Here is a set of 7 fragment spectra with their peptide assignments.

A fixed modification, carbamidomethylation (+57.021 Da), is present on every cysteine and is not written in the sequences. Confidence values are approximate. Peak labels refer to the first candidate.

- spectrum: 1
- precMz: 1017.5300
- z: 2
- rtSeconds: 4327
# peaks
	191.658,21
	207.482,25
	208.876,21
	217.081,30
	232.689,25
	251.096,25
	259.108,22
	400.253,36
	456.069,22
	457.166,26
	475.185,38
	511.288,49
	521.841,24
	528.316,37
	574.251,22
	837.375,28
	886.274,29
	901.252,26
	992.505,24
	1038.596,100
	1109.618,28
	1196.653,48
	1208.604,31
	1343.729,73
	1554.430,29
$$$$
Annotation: 217.081 [internal DT] | 259.108 [b_2-H2O] | 400.253 [y_4] | 475.185 [b_4-H2O] | 511.288 [y_5-NH3] | 528.316 [y_5] | 574.251 [b_5-H2O] | 1038.596 [y_10] | 1109.618 [y_11] | 1196.653 [y_12] | 1343.729 [y_13]
Call: EFDTVVFSAPVNTVQGPVK
Chance of being right: 0.90
Other contenders: none found
Calculated monoisotopic mass: 2033.0470 Da
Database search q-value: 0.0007
Neutral mass: 2033.045 Da

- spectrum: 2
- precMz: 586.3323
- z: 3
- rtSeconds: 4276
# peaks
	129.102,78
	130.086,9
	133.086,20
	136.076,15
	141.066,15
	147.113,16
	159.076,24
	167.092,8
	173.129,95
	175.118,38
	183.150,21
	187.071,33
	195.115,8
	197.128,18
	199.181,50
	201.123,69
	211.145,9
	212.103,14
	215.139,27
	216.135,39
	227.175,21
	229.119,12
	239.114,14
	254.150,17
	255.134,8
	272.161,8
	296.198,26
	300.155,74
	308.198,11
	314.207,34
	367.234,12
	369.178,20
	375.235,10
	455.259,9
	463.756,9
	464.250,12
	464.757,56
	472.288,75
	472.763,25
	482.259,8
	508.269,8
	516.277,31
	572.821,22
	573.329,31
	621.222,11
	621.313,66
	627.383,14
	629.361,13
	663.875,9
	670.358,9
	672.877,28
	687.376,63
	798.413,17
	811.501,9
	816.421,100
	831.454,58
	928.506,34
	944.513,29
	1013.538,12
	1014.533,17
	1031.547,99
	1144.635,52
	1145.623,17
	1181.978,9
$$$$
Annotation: 159.076 [a_2] | 173.129 [internal LS-CO] | 175.118 [y_1] | 187.071 [b_2] | 199.181 [internal LL-CO] | 201.123 [internal LS] | 216.135 [internal SK] | 227.175 [internal LL] | 229.119 [internal DL] | 272.161 [a_3] | 296.198 [internal LLS-H2O] | 300.155 [b_3] | 314.207 [internal LLS] | 375.235 [y_3] | 455.259 [y_4-NH3] | 463.756 [y_8-H2O(2+)] | 464.250 [y_8-NH3(2+)] | 472.288 [y_4] | 472.763 [y_8(2+)] | 482.259 [b_5-H2O] | 516.277 [y_9(2+)] | 572.821 [y_10(2+)] | 629.361 [y_11(2+)] | 663.875 [y_12-H2O(2+)] | 672.877 [y_12(2+)] | 687.376 [y_6] | 798.413 [y_7-H2O] | 816.421 [y_7] | 944.513 [y_8] | 1013.538 [y_9-H2O] | 1031.547 [y_9] | 1144.635 [y_10]
Call: ADLLSILSKENTPSLR
Chance of being right: 0.99
Other contenders: none found
Calculated monoisotopic mass: 1755.9731 Da
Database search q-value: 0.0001
Neutral mass: 1755.975 Da

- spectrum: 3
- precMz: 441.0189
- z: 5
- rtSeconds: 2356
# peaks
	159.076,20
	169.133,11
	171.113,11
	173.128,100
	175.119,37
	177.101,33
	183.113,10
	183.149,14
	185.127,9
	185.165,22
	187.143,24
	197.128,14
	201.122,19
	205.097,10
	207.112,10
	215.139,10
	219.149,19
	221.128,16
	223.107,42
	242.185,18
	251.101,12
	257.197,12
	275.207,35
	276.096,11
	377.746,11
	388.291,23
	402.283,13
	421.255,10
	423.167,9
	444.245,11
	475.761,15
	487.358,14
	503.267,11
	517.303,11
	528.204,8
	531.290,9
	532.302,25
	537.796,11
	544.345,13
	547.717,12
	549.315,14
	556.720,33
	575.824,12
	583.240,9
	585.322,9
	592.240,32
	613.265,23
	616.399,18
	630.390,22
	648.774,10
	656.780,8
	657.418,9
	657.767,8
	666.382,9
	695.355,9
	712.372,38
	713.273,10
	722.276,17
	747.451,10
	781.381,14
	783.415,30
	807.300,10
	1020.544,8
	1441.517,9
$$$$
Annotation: 159.076 [b_2] | 257.197 [y_2-H2O] | 275.207 [y_2] | 388.291 [y_3] | 487.358 [y_4] | 616.399 [y_5] | 747.451 [y_6] | 1020.544 [y_9]
Call: ASIGFTHQDHSSDAMEVIKK
Chance of being right: 0.90
Other contenders: none found
Calculated monoisotopic mass: 2200.0583 Da
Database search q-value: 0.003
Neutral mass: 2200.058 Da

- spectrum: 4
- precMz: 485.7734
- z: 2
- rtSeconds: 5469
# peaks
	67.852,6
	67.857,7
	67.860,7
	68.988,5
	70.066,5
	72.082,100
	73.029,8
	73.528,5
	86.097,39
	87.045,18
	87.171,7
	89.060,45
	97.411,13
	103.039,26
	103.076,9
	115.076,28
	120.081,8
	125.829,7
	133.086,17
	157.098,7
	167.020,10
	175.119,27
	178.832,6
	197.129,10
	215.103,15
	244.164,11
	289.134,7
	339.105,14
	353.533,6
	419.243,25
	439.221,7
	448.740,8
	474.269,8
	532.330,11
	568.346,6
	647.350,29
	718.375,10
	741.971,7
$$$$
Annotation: 72.082 [imm. V] | 86.097 [imm. L/I] | 175.119 [y_1] | 197.129 [a_2] | 215.103 [internal VD] | 289.134 [y_2-NH3] | 419.243 [y_3] | 439.221 [b_4] | 532.330 [y_4] | 647.350 [y_5]
Call: (pyro)-QLVDILMR
Chance of being right: 0.98
Other contenders: none found
Calculated monoisotopic mass: 969.5317 Da
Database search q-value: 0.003
Neutral mass: 969.532 Da

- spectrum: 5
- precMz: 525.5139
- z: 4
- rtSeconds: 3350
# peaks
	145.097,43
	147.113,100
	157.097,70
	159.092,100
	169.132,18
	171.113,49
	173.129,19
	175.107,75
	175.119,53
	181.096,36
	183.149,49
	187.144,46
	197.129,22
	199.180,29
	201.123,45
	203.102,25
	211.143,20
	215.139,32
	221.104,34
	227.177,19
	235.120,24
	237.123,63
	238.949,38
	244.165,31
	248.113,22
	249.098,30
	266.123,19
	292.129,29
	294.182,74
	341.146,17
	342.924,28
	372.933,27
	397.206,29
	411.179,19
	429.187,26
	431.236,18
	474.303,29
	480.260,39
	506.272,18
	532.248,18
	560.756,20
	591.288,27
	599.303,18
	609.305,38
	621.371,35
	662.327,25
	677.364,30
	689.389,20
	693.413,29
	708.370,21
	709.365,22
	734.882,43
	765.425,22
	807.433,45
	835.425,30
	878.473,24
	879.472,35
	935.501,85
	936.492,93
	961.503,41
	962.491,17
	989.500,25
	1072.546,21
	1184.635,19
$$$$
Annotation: 147.113 [y_1] | 159.092 [imm. W] | 175.107 [a_2] | 203.102 [b_2] | 266.123 [internal HGA] | 294.182 [y_2] | 397.206 [internal PLAD] | 429.187 [internal YQH] | 431.236 [y_7-NH3(2+)] | 480.260 [y_3] | 591.288 [y_4-H2O] | 609.305 [y_4] | 677.364 [y_12-H2O(2+)] | 708.370 [y_5] | 734.882 [y_13(2+)] | 807.433 [y_6] | 878.473 [y_7] | 935.501 [y_8] | 1072.546 [y_9]
Call: TTYQHPLADHGAVVEWFK
Chance of being right: 0.99
Other contenders: none found
Calculated monoisotopic mass: 2098.0272 Da
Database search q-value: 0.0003
Neutral mass: 2098.026 Da

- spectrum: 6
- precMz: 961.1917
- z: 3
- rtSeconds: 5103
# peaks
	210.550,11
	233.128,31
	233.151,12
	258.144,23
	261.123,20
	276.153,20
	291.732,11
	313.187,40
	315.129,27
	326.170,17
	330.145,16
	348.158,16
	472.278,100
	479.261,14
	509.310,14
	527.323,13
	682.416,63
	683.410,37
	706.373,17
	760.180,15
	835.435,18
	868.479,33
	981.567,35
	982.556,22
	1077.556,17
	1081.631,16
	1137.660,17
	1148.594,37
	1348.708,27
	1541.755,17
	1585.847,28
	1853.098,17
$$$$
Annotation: 233.128 [internal PY-CO] | 258.144 [y_2-H2O] | 261.123 [internal PY] | 276.153 [y_2] | 313.187 [b_3] | 326.170 [internal PVE] | 330.145 [internal PYS-H2O] | 348.158 [internal PYS] | 472.278 [y_4] | 509.310 [b_5-H2O] | 527.323 [b_5] | 682.416 [y_6] | 683.410 [b_7] | 868.479 [y_8] | 981.567 [y_9] | 1137.660 [y_11] | 1585.847 [y_15]
Call: LAQLTGVDASQVLPYSTGVIGEPLPVEK
Chance of being right: 0.90
Other contenders: none found
Calculated monoisotopic mass: 2880.5484 Da
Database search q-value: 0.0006
Neutral mass: 2880.553 Da

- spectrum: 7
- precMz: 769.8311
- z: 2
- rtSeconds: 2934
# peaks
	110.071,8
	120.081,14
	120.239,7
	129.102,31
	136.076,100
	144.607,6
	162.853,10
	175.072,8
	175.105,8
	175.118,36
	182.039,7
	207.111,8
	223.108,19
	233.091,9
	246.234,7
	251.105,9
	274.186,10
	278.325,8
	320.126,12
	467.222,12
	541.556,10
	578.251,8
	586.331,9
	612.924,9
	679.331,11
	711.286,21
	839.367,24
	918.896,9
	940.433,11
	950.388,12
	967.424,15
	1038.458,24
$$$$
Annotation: 120.081 [imm. F] | 136.076 [imm. Y] | 175.072 [internal SS] | 175.118 [y_1] | 223.108 [a_2] | 233.091 [b_2-H2O] | 251.105 [b_2] | 274.186 [y_2] | 320.126 [b_3-H2O] | 679.331 [y_5] | 839.367 [y_6] | 950.388 [y_7-NH3] | 967.424 [y_7] | 1038.458 [y_8]
Call: YSSYAQCEFEVR
Chance of being right: 0.99
Other contenders: none found
Calculated monoisotopic mass: 1537.6507 Da
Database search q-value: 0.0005
Neutral mass: 1537.648 Da

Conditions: Digested with trypsin. The mass spectrometer used was Q Exactive, with HCD as the fragmentation method.